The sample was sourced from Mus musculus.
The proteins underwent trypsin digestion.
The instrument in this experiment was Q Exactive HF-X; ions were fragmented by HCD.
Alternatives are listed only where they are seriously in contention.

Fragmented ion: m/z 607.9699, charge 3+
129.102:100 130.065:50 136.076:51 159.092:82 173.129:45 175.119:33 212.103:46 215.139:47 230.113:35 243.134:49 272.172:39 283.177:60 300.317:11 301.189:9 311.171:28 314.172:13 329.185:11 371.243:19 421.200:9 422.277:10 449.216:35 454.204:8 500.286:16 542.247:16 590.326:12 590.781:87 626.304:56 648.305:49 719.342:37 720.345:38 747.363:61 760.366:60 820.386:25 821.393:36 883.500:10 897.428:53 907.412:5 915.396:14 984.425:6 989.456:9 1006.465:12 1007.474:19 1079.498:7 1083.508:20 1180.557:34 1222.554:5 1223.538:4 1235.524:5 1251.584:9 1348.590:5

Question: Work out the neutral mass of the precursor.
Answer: 1820.888 Da, calculated as (m/z − 1.00728) × 3.

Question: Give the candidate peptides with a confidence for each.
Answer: AGTVLEAPWHEMEVPR
Probability correct: 0.99

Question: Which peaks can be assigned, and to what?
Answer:
175.119  y1 +R
272.172  y2 +P
371.243  y3 +V
500.286  y4 +E
760.366  y6 +EM
897.428  y7 +H
449.216  y7++
1083.508  y8 +W
542.247  y8++
1180.557  y9 +P
590.781  y9++
1251.584  y10 +A
626.304  y10++
747.363  y12++ +LE
230.113  b3 +AGT
329.185  b4 +V
212.103  b3-H2O
311.171  b4-H2O
301.189  a4
215.139  int LE-CO
243.134  int LE
314.172  int LEA
421.200  int PWH
159.092  immonium W

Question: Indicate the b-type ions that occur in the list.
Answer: b3 and b4.

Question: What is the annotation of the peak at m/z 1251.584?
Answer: It is y10 at m/z 1251.584: the last 10 residues (APWHEMEVPR), charge 1+.

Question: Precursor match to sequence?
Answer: That is an error of 0.0 ppm, since the calculated m/z is 607.9699.

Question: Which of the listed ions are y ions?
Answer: y1, y2, y3, y4, y6, y7, y8, y9, y10 and y12.